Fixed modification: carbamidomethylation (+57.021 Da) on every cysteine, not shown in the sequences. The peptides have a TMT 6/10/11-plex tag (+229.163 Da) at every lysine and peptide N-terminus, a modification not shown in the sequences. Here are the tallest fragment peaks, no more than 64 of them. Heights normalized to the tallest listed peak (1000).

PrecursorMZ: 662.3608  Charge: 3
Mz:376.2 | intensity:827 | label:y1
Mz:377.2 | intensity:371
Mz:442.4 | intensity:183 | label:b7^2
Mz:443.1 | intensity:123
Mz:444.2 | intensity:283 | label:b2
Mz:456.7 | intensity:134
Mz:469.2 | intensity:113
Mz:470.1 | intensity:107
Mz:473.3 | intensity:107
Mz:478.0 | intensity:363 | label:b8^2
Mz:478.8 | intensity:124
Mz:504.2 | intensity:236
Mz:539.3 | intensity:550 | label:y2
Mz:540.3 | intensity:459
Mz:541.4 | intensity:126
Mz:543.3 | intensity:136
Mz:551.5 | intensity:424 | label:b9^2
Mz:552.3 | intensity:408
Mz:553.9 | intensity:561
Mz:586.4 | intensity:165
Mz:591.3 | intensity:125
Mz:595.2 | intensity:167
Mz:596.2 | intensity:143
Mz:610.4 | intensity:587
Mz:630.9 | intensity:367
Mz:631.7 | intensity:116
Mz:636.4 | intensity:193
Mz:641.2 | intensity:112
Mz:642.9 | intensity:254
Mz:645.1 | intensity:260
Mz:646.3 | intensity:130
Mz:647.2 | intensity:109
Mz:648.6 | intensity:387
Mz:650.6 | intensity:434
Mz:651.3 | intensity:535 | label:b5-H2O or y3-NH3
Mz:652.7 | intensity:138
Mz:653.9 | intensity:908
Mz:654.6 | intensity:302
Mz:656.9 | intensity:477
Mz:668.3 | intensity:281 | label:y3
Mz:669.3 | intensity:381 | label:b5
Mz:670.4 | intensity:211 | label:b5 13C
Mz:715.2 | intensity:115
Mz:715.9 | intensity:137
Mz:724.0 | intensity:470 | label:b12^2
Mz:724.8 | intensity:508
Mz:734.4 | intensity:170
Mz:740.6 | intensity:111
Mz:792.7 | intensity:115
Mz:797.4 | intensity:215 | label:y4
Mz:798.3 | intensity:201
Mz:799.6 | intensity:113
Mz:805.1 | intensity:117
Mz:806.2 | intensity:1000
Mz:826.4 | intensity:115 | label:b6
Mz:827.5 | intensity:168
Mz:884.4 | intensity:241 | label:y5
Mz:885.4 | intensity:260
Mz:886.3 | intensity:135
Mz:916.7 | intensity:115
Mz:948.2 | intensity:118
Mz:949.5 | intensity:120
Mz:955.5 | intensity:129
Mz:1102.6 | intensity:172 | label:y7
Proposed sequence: ITPGAR(cit)GAFSEEYK, 85%
PTMs: citrullination on R6 | Molecular formula: C84[13C]8H143N19[15N]2O27 | Mass error: -3.3 ppm | Share of listed intensity explained: 30% | Cleavages seen: 10 of 13 | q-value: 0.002 | Taxon: Homo sapiens | Stretches of unproven order: I1-T2, P3-A5

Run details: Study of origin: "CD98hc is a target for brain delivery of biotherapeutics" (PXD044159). This sample is of Homo sapiens origin. The peptides come from proteins digested with trypsin. The instrument in this experiment was Orbitrap Fusion; ions were fragmented by CID. Fragments were measured at unit resolution, so match them within 0.5 m/z.